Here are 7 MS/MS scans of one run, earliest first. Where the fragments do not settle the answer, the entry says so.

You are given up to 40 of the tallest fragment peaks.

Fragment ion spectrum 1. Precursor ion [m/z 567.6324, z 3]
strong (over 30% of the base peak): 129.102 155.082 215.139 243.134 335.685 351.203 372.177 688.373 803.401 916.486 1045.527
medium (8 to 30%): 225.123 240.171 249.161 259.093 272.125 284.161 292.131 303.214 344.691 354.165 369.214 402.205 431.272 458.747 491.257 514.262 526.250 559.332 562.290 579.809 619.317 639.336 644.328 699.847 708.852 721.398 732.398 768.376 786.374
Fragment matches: y2 303.214, y3 431.272, y4 559.332, y5 688.373, y5++ 344.691, y6 803.401, y6++ 402.205, y7 916.486, y7++ 458.747, y8 1045.527, y9++ 579.809, y10++ 644.328, y11++ 708.852, b11++ 699.847, y1-H2O 129.102, y5-H2O++ 335.685, y6-NH3 786.374, y8-H2O++ 514.262, b4-NH3 526.250, b5-NH3 639.336, b6-NH3 768.376, int. LE-CO 215.139, int. LE-H2O 225.123, int. LE 243.134, int. EE 259.093, int. LEE-H2O 354.165, int. LEE 372.177
Peptide: [Carbamyl]-KLEELELDEQQRK
ID confidence: secure
Bonds covered: 10 of 12
Protein: Dual specificity mitogen-activated protein kinase kinase 1 (MAP2K1, Q02750)

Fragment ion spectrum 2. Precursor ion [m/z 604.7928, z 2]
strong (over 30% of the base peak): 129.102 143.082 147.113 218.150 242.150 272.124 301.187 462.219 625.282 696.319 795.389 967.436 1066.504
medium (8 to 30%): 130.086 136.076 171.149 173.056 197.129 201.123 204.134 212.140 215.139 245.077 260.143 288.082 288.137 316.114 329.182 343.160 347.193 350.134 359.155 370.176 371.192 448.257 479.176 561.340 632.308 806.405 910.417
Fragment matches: y1 147.113, y2 218.150, y3 347.193, y4 462.219, y5 625.282, y6 696.319, y7 795.389, y8 910.417, y9 967.436, y10 1066.504, b1 143.082, b2 242.150, y1-H2O 129.102, y1-NH3 130.086, y2-NH3 201.123, y3-H2O 329.182, int. GD 173.056, int. DE 245.077, int. VGD 272.124, int. DEA 316.114, int. GDVA 343.160, int. AYD 350.134, int. VGDV 371.192, int. AYDE 479.176, immonium Y 136.076
Peptide: [Carbamyl]-VVGDVAYDEAK
ID confidence: secure
Bonds covered: 10 of 10
Protein: C-1-tetrahydrofolate synthase, cytoplasmic (MTHFD1, P11586)

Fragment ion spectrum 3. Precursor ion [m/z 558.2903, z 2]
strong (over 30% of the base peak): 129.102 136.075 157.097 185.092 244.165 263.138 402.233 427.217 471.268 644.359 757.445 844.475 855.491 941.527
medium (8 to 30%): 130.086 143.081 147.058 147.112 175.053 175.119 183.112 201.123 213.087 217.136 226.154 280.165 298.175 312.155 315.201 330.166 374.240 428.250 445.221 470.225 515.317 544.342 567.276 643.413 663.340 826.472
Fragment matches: y1 147.112, y2 244.165, y3 315.201, y4 402.233, y5 515.317, y6 644.359, y7 757.445, y8 844.475, y9 941.527, y9++ 471.268, b1 175.053, y1-H2O 129.102, y1-NH3 130.086, y2-H2O 226.154, y3-NH3 298.175, y8-H2O 826.472, a1 147.058, int. PS-CO 157.097, int. SL-H2O 183.112, int. PS 185.092, int. SL 201.123, int. SLE-H2O 312.155, int. SLE 330.166, int. PSLE 427.217
Peptide: [Carbamyl]-MPSLEISAPK
ID confidence: secure
Bonds covered: 9 of 9
Protein: Neuroblast differentiation-associated protein AHNAK (AHNAK, Q09666)

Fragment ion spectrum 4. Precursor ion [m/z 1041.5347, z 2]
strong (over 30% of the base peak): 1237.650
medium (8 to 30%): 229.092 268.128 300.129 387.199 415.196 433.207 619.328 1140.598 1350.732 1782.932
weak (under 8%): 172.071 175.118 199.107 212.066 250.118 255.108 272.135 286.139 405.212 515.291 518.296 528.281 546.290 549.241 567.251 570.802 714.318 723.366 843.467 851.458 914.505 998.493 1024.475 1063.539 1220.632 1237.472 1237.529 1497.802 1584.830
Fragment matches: y1 175.118, y3 387.199, y4 515.291, y7 843.467, y8 914.505, y10 1140.598, y10++ 570.802, y11 1237.650, y11++ 619.328, y12 1350.732, y13 1497.802, y14 1584.830, y16 1782.932, b1 172.071, b2 229.092, b3 300.129, y11-NH3 1220.632, b2-NH3 212.066, b6-H2O 567.251, b7-H2O 714.318, a3 272.135, int. PT 199.107, int. PTS-H2O 268.128, int. PTS 286.139, int. PTSF 433.207, int. PTSFL 546.290
Peptide: [Carbamyl]-QGAPTSFLPPEASQLKPDR
ID confidence: secure
Bonds covered: 13 of 18
Protein: Heterogeneous nuclear ribonucleoprotein U-like protein 1 (HNRNPUL1, Q9BUJ2)

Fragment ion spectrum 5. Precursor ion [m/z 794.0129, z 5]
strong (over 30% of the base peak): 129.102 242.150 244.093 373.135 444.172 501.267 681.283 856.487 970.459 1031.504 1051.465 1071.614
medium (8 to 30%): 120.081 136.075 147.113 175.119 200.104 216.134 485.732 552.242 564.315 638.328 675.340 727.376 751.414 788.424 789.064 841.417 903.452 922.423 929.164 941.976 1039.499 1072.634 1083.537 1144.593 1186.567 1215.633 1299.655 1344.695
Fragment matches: y1 175.119, y8 856.487, y10 1071.614, b4 552.242, b5 681.283, b7 922.423, b8 1051.465, a1 129.102
Peptide: [Carbamyl]-LHEEEIQELQAQIQEQHVQIDVDVSKPDLTAALR
ID confidence: uncertain

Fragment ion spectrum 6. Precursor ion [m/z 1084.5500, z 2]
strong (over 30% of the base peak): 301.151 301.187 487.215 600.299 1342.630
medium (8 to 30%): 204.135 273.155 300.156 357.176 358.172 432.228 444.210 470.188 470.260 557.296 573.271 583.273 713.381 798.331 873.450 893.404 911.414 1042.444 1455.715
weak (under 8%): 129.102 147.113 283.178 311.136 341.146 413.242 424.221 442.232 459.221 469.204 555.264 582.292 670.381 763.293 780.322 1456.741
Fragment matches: y1 147.113, y2 204.135, y3 301.187, y4 432.228, y9 873.450, y13 1342.630, y14 1455.715, b3 301.151, b4 358.172, b5 487.215, b6 600.299, b7 713.381, y1-H2O 129.102, y3-H2O 283.178, b5-H2O 469.204, b6-H2O 582.292, a3 273.155, a5 459.221, int. LGE 300.156, int. PEN 341.146, int. GLGE 357.176, int. LGEL 413.242, int. PGSSI 442.232, int. PENE 470.188, int. PGSSIM 573.271
Peptide: [Carbamyl]-SGLGELILPENEPGSSIMPGK
ID confidence: secure
Bonds covered: 11 of 20
Protein: Fumarate hydratase, mitochondrial (FH, P07954)

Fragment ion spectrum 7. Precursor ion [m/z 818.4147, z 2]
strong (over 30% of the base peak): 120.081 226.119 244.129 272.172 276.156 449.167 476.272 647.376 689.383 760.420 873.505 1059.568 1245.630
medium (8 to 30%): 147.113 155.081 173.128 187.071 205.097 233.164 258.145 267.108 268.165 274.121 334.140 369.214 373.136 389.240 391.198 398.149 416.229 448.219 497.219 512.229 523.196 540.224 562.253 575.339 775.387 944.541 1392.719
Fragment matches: y1 147.113, y2 276.156, y3 389.240, y4 476.272, y5 575.339, y6 689.383, y7 760.420, y8 873.505, y9 944.541, y10 1059.568, y12 1245.630, b2 244.129, b3 391.198, b4 448.219, y2-H2O 258.145, b2-H2O 226.119, int. GE 187.071, int. FG 205.097, int. FGE 334.140, int. GEDA 373.136, int. FGED 449.167, immonium F 120.081
Peptide: [Carbamyl]-SIFGEDALANVSIEK
ID confidence: secure
Bonds covered: 13 of 14
Protein: Coatomer subunit beta (COPB1, P53618)

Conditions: This one is from Homo sapiens. The proteins had been digested by trypsin. Fragmentation | HCD.